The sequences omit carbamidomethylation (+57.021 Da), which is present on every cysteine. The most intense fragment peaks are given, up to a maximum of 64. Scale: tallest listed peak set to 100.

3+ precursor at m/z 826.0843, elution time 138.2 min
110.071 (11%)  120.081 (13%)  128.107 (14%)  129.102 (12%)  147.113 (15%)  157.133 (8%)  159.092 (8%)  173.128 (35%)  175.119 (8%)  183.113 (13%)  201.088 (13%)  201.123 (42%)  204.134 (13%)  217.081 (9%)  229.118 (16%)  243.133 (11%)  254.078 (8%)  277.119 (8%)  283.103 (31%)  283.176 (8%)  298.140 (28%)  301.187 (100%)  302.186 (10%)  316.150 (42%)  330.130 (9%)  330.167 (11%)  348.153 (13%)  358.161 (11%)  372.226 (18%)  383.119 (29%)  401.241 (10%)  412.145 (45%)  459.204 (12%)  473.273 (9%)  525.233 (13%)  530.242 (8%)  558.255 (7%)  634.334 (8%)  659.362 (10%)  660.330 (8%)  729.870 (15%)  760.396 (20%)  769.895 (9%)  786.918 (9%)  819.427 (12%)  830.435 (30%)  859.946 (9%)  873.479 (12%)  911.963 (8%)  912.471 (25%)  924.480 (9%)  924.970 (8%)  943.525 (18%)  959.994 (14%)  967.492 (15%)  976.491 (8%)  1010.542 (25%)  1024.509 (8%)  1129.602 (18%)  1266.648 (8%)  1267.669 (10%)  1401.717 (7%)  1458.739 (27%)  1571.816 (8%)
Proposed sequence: VTDLEAEFIGDYIHLTWTAPGK - confident
PTMs: none | Calculated mass: 2475.2322 Da | Error: -0.5 ppm | Bond coverage: 17 of 21 | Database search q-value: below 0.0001 | Organism: Mus musculus | Neutral mass: 2475.231 Da | Residues the ladder does not order: V1-T2, D11-I13, T16-W17
Peak assignments:
- 147.113: y1
- 204.134: y2
- 301.187: y3
- 372.226: y4
- 473.273: y5
- 760.396: y7
- 873.479: y8
- 1010.542: y9
- 1401.717: y12
- 1458.739: y13
- 729.870: y13++
- 1571.816: y14
- 859.946: y15++
- 924.480: y16++
- 959.994: y17++
- 1024.509: y18++
- 201.123: b2
- 316.150: b3
- 129.102: y1-H2O
- 283.176: y3-H2O
- 183.113: b2-H2O
- 298.140: b3-H2O
- 173.128: a2
- 201.088: int. EA
- 217.081: int. TD
- 229.118: int. DL
- 243.133: int. LE
- 277.119: int. EF
- 330.130: int. EAE
- 330.167: int. TDL
- 348.153: int. AEF
- 358.161: int. DLE
- 110.071: immonium H
- 120.081: immonium F
- 159.092: immonium W

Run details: The material is from Mus musculus. Conditions of this sample: genotype: wild type; material: spleen; extract: integral membrane fraction (carbonate-extracted); time: adult. Proteins were proteolysed with trypsin.